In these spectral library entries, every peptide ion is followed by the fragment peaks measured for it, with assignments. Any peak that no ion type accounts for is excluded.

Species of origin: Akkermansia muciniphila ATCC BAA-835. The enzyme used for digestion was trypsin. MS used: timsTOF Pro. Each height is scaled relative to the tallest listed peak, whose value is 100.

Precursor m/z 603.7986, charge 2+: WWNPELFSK
-----
[834.43,100%] <y7>
[720.39,94%] <y6>
[623.34,10%] <y5>
[595.29,24%] <prec-NH3²⁺>
[510.76,4%] <y8²⁺>
[494.30,16%] <y4>
[487.25,6%] <internal-PELF>
[487.21,4%] <b3>
[470.18,8%] <b3-NH3>
[454.23,10%] <internal-NPEL>
[381.21,14%] <y3>
[373.17,21%] <b2>
[345.17,52%] <a2>
[261.16,8%] <internal-LF>
-----
How sure: 0.99

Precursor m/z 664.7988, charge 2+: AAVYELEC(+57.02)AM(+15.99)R
-----
[1328.59,48%] <prec>
[1186.52,6%] <y9>
[1087.45,100%] <y8>
[1069.44,13%] <y8-H2O>
[1023.45,13%] <y8-CH4SO>
[924.39,77%] <y7>
[907.37,6%] <y7-NH3>
[906.38,6%] <y7-H2O>
[860.39,18%] <y7-CH4SO>
[795.34,95%] <y6>
[777.33,5%] <y6-H2O>
[776.38,11%] <b7>
[731.35,19%] <y6-CH4SO>
[682.26,94%] <y5>
[647.34,17%] <b6>
[619.34,6%] <a6>
[618.26,13%] <y5-CH4SO>
[553.22,48%] <y4>
[534.25,28%] <b5>
[489.22,11%] <y4-CH4SO>
[463.22,7%] <internal-AVYE>
[406.19,9%] <internal-YEL>
[405.21,17%] <b4>
[392.18,24%] <internal-VYE>
[377.22,8%] <a4>
[322.15,7%] <y2>
[293.11,11%] <internal-YE>
[263.14,7%] <internal-VY>
[242.15,15%] <b3>
[235.14,6%] <internal-VY-CO>
-----
How sure: 0.99